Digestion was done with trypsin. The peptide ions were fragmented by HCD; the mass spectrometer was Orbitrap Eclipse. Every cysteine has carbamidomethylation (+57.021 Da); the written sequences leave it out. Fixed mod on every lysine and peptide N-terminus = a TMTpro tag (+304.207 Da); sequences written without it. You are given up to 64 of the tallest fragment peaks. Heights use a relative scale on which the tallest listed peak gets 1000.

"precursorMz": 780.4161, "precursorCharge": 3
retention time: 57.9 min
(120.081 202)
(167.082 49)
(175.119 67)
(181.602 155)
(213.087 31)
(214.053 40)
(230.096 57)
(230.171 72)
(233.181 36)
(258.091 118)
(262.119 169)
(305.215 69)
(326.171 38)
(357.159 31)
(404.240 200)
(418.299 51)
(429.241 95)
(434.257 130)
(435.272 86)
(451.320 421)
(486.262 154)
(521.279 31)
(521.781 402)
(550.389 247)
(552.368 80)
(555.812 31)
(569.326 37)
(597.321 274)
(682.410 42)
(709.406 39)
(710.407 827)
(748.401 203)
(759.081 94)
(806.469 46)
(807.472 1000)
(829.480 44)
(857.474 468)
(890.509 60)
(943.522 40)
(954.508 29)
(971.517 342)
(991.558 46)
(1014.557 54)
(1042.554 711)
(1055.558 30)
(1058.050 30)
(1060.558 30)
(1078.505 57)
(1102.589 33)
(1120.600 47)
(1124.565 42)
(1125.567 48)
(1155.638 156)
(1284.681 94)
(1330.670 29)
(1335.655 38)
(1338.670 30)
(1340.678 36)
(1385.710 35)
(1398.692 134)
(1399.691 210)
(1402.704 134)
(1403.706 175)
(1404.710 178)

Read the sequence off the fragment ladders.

For the precursor at m/z 780.4161 in charge state 3+, the neutral mass is 2338.226 Da.

y ladder as read from the C-terminus, with water plus a proton (19.018) as the base:
y1 451.320: +432.302 = K(+304.21)
y2 550.389: +99.069 = V
y4 807.472: +257.083 = a gap consistent with C(+57.02) + P, or E + Q
y5 954.508: +147.036 = M(+15.99)
y6 1055.558: +101.050 = T
Remaining mass between the last y ion and MH+: 1283.68 = an unread stretch

b series from the N-terminal end, starting value H+ (1.007):
b1 434.257: +433.250 = E with the terminal +304.21
b2 597.321: +163.064 = Y
b3 710.407: +113.086 = L/I
b4 857.474: +147.067 = F
b5 971.517: +114.043 = N
b6 1042.554: +71.037 = A
b7 1155.638: +113.084 = L/I
b8 1284.681: +129.043 = E

These singly charged ions give only part of the sequence: EYLFNALETM(ox){257.083}VK. L is written for L/I.

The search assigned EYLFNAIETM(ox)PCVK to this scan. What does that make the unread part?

257.083 Da is PC(cam), whose residues add up to 257.083.
Total: 2338.220 Da calculated, 2338.226 Da from the precursor.

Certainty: 99%
Explained peaks:
| m/z | ion |
|---|---|
| 451.320 | y1 |
| 550.389 | y2 |
| 807.472 | y4 |
| 404.240 | y4(2+) |
| 954.508 | y5 |
| 1055.558 | y6 |
| 434.257 | b1 |
| 597.321 | b2 |
| 710.407 | b3 |
| 857.474 | b4 |
| 971.517 | b5 |
| 1042.554 | b6 |
| 1155.638 | b7 |
| 1284.681 | b8 |
| 890.509 | y5-CH4SO |
| 991.558 | y6-CH4SO |
| 1120.600 | y7-CH4SO |
| 569.326 | a2 |
| 682.410 | a3 |
| 829.480 | a4 |
| 943.522 | a5 |
| 1014.557 | a6 |
| 759.081 | parent-CH4SO(3+) |
| 230.096 | int. PC-CO |
| 258.091 | int. PC |
| 262.119 | int. FN |
| 357.159 | int. PCV |
| 120.081 | imm(F) |
| 305.215 | cleaved tag |